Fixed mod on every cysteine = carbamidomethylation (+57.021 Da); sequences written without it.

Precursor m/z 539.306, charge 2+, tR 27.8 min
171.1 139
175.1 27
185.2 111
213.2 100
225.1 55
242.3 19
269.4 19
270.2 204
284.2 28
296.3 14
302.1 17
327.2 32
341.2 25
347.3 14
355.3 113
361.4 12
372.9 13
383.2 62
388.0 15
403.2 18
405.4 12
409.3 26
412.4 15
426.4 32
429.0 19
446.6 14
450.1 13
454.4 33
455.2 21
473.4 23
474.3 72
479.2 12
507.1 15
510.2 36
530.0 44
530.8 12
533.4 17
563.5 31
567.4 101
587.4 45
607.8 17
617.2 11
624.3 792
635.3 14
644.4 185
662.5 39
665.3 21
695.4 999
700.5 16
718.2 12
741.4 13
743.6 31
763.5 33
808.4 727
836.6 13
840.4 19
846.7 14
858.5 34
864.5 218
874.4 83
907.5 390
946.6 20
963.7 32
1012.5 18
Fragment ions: {"175.1": "y1", "510.2": "y4", "567.4": "y5", "284.2": "y5++", "624.3": "y6", "695.4": "y7", "808.4": "y8", "907.5": "y9", "171.1": "b2", "270.2": "b3", "383.2": "b4", "355.3": "a4", "426.4": "a5"}
What it could be:
1. AVVLAGGYATR | 99%
Modified residues: none
Formula: C48H80N14O14
Calculated mass: 1076.5978 Da
Matched intensity: 68%
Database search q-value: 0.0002
Precursor neutral mass: 1076.597 Da
Residues whose order the peaks leave open: A1-V2, Y8-T10

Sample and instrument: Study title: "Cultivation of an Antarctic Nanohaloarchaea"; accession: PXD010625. Protein digestion was performed with trypsin. Instrument for these spectra: Orbitrap Fusion Lumos. Fragment m/z values are accurate only to about 0.5.